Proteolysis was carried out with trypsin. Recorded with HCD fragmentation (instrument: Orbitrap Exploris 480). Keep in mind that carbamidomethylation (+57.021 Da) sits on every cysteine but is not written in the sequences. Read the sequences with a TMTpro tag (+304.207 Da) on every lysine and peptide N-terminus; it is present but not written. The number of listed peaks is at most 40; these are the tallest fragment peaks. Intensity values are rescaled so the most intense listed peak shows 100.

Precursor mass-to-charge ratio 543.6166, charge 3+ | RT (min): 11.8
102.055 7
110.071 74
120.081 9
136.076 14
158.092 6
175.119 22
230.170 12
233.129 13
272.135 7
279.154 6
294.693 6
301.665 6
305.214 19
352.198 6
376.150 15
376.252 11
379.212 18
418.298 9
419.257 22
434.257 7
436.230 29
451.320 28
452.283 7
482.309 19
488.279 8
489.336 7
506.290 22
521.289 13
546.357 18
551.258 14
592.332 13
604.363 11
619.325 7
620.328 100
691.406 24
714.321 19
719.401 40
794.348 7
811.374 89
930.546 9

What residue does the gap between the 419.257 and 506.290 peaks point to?
The match is serine (S): gap 87.033, residue mass 87.032.

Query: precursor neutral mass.
Multiplying (m/z − 1.00728) by 3 gives a neutral mass of 1627.828 Da.

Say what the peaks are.
y_1 +R 175.119; y_3 +FN 436.230; y_4 +D 551.258; y_5 +Y 714.321; y_6 +P 811.374; b_1 +N 419.257; b_2 +S 506.290; b_3 +N 620.328; b_4 +V 719.401; y_1-NH3 158.092; y_2-NH3 272.135; y_6-NH3 794.348; b_2-H2O 488.279; a_3 592.332; a_4 691.406; internal PYD 376.150; Imm-F 120.081; Imm-Y 136.076; whole tag 305.214

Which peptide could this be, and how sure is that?
NSNVVPYDFNR
Est. probability: 99%

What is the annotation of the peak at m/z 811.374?
Ion: y_6. m/z: 811.374. Corresponds to the last 6 residues (PYDFNR), charge 1+.

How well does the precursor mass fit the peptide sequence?
The computed m/z is 543.6166; the error is therefore 0.0 ppm.

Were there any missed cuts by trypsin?
No site was missed.

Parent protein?
Receptor-type tyrosine-protein phosphatase C (Ptprc, P06800), residues 963 to 973 (other genes whose proteins hold it: 1).